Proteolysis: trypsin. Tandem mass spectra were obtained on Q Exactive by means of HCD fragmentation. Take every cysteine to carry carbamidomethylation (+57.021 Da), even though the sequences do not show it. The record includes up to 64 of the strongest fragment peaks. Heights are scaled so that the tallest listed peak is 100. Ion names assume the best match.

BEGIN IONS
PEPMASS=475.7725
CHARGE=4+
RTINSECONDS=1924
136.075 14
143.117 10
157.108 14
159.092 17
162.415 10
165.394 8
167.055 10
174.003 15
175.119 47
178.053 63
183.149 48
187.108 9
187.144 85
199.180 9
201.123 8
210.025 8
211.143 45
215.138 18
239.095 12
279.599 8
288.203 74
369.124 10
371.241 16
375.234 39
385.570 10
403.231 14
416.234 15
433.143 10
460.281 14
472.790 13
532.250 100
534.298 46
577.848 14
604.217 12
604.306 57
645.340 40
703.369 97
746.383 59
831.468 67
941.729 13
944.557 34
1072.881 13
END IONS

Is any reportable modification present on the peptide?
Negative.

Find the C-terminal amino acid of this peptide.
Arginine [R].

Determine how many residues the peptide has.
The peptide has 16 residues.

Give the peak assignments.
y1 (175.119), y3 (375.234), y5 (604.306), y6 (703.369), y7 (831.468), y7++ (416.234), y8 (944.557), y10++ (577.848), y10+++ (385.570), b2 (215.138), b3 (371.241), b4 (534.298), b6 (746.383), y1-H2O (157.108), a2 (187.144), internal PL-CO (183.149), internal TV (201.123), internal PL (211.143), internal RYPD (532.250), imm. Y (136.075)

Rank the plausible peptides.
TIRYPDPLIKVNDTVR
Match confidence: 0.99
Not ruled out: none close

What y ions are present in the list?
y1, y3, y5, y6, y7, y8 and y10.